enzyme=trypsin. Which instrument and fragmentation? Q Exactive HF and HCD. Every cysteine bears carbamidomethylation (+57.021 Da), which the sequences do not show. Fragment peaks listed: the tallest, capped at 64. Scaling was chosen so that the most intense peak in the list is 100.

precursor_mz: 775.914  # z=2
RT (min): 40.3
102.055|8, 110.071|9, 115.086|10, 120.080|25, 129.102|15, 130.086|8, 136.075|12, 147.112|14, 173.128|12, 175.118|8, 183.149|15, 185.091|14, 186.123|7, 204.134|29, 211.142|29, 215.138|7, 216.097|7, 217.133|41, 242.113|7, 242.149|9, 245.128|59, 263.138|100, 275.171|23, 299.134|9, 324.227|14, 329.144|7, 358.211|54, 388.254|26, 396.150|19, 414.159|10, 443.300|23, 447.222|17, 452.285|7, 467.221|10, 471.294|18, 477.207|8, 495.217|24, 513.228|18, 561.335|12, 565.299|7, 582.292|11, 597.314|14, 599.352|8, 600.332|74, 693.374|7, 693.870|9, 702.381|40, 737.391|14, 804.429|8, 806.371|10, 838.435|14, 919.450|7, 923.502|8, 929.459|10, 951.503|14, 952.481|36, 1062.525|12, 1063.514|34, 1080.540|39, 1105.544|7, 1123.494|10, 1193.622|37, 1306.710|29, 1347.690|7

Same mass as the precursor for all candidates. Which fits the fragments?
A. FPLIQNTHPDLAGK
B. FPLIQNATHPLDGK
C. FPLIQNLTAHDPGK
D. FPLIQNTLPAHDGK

A - FPLIQNTHPDLAGK. Matches among the b and y ions: 20 for A, 14 for B, 14 for C and 15 for D.

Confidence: 99%
Interpreted peaks: imm H (110.071), imm F (120.080), y1-H2O (129.102), y1-NH3 (130.086), y1 (147.112), internal PL-CO (183.149), y2-H2O (186.123), y2 (204.134), internal PL (211.142), internal NT (216.097), a2 (217.133), internal IQ (242.149), b2 (245.128), y3 (275.171), internal PLI (324.227), b3 (358.211), y4 (388.254), a4 (443.300), internal PLIQ (452.285), b4 (471.294), b10++ (582.292), y11++ (597.314), b5 (599.352), y6 (600.332), y13-H2O++ (693.374), y13-H2O++ 13C (693.870), y13++ (702.381), y7 (737.391), y8 (838.435), a8 (923.502), b8 (951.503), y9 (952.481), y10-H2O (1062.525), y10-NH3 (1063.514), y10 (1080.540), y11 (1193.622), y12 (1306.710), b12 (1347.690)